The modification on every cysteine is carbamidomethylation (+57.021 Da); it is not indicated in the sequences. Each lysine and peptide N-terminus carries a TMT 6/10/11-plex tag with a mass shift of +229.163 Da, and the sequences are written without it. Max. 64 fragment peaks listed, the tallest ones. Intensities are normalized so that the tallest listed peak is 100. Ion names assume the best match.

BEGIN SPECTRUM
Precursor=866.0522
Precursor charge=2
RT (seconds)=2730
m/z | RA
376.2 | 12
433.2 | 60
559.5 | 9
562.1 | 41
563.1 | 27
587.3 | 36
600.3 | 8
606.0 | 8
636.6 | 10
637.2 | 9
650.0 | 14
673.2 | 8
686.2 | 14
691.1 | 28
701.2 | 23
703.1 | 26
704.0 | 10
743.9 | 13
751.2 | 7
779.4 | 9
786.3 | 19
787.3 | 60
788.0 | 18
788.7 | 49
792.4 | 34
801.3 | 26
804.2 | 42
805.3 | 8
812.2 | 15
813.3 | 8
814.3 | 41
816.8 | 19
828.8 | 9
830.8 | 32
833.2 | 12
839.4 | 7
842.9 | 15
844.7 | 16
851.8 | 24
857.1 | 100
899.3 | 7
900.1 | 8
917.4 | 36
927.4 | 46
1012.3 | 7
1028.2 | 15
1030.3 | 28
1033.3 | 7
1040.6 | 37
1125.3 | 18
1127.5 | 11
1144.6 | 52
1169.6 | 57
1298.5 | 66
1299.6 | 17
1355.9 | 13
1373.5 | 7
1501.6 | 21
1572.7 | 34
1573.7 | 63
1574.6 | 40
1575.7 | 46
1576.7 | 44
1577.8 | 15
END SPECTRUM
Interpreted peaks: 376.2 (y1+), 433.2 (y2+), 562.1 (y3+), 691.1 (y4+), 804.2 (y5+), 917.4 (y6+), 1030.3 (y7+), 1144.6 (y8+), 587.3 (b1+), 701.2 (b2+), 814.3 (b3+), 927.4 (b4+), 1040.6 (b5+), 1169.6 (b6+), 1298.5 (b7+), 650.0 (b7++), 899.3 (y6-H2O+), 900.1 (y6-NH3+), 1012.3 (y7-H2O+), 1127.5 (y8-NH3+), 786.3 (a3+), 673.2 (a2+ or y4-H2O+), 857.1 (p-H2O++), 805.3 (y5+ M+1), 1299.6 (b7+ M+1)
Sequence: KNIILEEGK
Probability: 99%
Chemical formula: C70[13C]12H142N15[15N]3O21 | Precursor error: -0.7 ppm | Intensity explained: 50% | Bond coverage: 8 of 8 | From protein: Cofilin-1 (Cfl1, P18760) | Protein positions: 45-53

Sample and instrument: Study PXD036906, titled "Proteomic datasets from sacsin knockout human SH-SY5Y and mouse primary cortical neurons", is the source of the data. organism=Mus musculus. Proteolytic enzyme: trypsin. Dissociation method: CID. Low-resolution MS/MS; allow 0.5 m/z on fragment masses.